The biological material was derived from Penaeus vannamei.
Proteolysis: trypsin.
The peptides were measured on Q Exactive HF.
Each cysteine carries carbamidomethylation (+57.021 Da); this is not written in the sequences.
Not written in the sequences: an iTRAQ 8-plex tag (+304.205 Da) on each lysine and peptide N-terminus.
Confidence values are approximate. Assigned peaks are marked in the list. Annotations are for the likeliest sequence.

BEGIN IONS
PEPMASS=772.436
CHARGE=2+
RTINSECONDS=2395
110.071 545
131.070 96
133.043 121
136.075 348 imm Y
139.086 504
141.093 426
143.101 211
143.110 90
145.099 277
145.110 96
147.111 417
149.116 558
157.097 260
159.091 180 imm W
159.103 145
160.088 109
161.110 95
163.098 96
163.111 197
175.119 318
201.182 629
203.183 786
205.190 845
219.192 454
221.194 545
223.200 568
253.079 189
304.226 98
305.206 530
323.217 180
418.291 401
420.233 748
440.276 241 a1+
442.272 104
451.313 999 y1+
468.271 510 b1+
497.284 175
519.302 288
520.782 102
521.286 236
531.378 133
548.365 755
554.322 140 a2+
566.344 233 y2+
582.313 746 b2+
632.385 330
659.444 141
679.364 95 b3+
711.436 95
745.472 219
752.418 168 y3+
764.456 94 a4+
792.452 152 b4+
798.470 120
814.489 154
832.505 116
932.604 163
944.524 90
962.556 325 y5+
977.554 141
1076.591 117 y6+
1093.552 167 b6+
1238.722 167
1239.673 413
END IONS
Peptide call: YNPLWDK, 0.99
Modifications: only the fixed ones
Formula: C59[13C]14H110N16[15N]2O18
Share of listed intensity explained: 24%
From protein: Projectin (C7M84_009914, A0A423T5F8)
Measured neutral mass: 1542.857 Da
Residues the ladder does not order: none